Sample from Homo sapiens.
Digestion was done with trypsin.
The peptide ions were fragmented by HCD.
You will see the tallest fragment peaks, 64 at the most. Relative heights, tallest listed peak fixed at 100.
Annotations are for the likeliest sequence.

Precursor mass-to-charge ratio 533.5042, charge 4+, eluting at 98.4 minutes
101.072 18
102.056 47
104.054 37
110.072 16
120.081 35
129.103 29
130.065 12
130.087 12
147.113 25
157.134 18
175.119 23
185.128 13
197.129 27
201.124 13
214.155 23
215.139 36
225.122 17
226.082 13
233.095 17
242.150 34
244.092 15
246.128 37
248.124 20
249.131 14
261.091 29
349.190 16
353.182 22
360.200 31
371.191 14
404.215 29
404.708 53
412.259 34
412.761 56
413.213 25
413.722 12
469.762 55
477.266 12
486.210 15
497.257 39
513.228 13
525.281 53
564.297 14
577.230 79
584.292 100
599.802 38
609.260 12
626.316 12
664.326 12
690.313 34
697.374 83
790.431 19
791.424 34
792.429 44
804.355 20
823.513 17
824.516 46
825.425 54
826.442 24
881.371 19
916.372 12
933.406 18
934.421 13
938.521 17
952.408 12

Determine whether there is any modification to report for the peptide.
Yes, the peptide has oxidation on M2.

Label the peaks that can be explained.
584.292 -> y5; 697.374 -> y6; 577.230 -> b5; 469.762 -> y8++; 825.425 -> y7; 404.708 -> y7-NH3++; 525.281 -> y9-H2O++; 102.056 -> immonium E; 497.257 -> y4; 599.802 -> y10++; 104.054 -> immonium M; 242.150 -> int IQ; 690.313 -> b6; 360.200 -> y3; 404.215 -> y7-H2O++; 261.091 -> int EM; 214.155 -> int IQ-CO; 175.119 -> y1; 353.182 -> int EIQ-H2O; 804.355 -> b7; 101.072 -> immonium Q; 933.406 -> b8; 938.521 -> y8; 233.095 -> int EM-CO; 110.072 -> immonium H; 349.190 -> y6++; 244.092 -> int NE; 249.131 -> y4++; 371.191 -> int EIQ; 226.082 -> int NE-H2O; 513.228 -> b5-CH4SO; 201.124 -> int LS; 664.326 -> y11++; 916.372 -> b8-NH3; 626.316 -> b6-CH4SO

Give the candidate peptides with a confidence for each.
KM(+15.99)EGDLNEMEIQLSHANR (very high)

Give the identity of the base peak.
m/z 584.292 is assigned as y5, that is, the last 5 residues (SHANR), charge 1+.

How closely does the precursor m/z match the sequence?
The m/z should be 533.5031 in theory, so the error is +2.0 ppm.

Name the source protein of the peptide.
Myosin-6 (MYH6, P13533), residues 1619 to 1636; the same sequence is also encoded elsewhere (other genes: 1).